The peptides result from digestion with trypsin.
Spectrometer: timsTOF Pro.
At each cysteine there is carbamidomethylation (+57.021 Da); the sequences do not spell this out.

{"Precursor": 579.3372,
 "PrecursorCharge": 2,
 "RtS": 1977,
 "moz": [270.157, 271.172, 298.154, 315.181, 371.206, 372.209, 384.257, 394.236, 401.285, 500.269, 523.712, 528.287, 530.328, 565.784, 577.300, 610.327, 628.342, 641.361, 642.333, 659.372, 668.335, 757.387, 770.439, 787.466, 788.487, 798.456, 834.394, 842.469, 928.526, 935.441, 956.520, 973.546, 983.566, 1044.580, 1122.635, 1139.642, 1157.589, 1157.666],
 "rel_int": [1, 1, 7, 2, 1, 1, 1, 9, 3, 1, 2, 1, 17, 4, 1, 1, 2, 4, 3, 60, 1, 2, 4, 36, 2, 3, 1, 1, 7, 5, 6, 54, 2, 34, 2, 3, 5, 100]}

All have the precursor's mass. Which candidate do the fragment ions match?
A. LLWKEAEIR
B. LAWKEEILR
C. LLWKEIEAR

B: LAWKEEILR. Count the b and y ions that match: 2 for A, 10 for B and 2 for C.

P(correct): 99%
Marked peaks: 271.172 is y(2)-NH3; 315.181 is internal WK; 371.206 is b(3); 384.257 is y(3)-NH3; 394.236 is y(6)++; 401.285 is y(3); 500.269 is internal KEEI; 530.328 is y(4); 628.342 is b(5); 641.361 is y(5)-H2O; 659.372 is y(5); 757.387 is b(6); 770.439 is y(6)-NH3; 787.466 is y(6); 956.520 is y(7)-NH3; 973.546 is y(7); 1044.580 is y(8); 1157.666 is precursor